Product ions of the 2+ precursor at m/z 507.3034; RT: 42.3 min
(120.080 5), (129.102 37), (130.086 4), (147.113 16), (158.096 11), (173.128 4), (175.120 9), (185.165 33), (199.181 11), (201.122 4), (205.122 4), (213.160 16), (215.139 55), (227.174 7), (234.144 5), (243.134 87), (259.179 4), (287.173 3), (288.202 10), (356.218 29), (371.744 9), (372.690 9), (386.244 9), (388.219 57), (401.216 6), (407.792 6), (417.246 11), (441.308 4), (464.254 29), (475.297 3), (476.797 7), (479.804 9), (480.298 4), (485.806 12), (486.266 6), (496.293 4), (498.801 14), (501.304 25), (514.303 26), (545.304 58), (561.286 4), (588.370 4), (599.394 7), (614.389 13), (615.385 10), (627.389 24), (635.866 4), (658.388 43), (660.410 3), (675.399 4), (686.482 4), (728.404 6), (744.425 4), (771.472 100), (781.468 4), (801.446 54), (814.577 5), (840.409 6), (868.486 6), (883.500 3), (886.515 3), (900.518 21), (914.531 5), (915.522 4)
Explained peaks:
ion	m/z
y1 +R	175.120
y2 +L	288.202
y3 +E	417.246
y4 +Q	545.304
y5 +I	658.388
y6 +L	771.472
y6^2	386.244
y7 +E	900.518
b2 +LE	243.134
b3 +L	356.218
a2	215.139
internal LI-CO	199.181
internal LI	227.174
Suggested sequence: LELIQELR, secure, 99%
Matched intensity: 45%
Neutral mass: 1012.592 Da
Residues the ladder does not order: none

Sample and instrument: The sample: run type: standard. The fragmentation method was HCD. The peptides are synthetic standards.